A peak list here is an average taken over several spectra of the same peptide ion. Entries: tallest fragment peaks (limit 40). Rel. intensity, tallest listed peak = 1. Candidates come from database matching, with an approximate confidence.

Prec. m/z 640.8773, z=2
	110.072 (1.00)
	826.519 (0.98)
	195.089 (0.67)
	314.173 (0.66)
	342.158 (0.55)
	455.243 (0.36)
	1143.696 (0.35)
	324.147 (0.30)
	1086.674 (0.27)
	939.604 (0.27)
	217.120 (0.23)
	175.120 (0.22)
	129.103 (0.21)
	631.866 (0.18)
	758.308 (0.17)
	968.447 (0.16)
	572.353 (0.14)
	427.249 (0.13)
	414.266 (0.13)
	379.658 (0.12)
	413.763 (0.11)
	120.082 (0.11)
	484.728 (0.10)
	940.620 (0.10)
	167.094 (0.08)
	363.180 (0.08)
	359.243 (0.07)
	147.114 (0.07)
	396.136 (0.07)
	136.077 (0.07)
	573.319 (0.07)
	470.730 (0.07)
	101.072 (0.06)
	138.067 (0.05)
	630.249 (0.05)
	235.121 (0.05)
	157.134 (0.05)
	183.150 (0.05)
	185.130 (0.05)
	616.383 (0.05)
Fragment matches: 175.12 y1; 359.24 y3; 616.38 y5; 826.52 y7; 413.76 y7^2; 939.60 y8; 1086.67 y9; 1143.70 y10; 572.35 y10^2; 195.09 b2; 342.16 b3; 455.24 b4; 324.15 b3-18; 167.09 a2; 427.25 a4; 157.13 int IA-28; 185.13 int IA; 314.17 int EIA; 110.07 imm H; 120.08 imm F; 940.62 y8 iso1
Best match: HGFLPLKEIAR [confident, 99%]
Modifications: none | Formula: C60H97N17O14 | Explained intensity: 77% | Bond coverage: 7 of 10

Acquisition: Species sampled: Escherichia coli. Precursors were fragmented using HCD.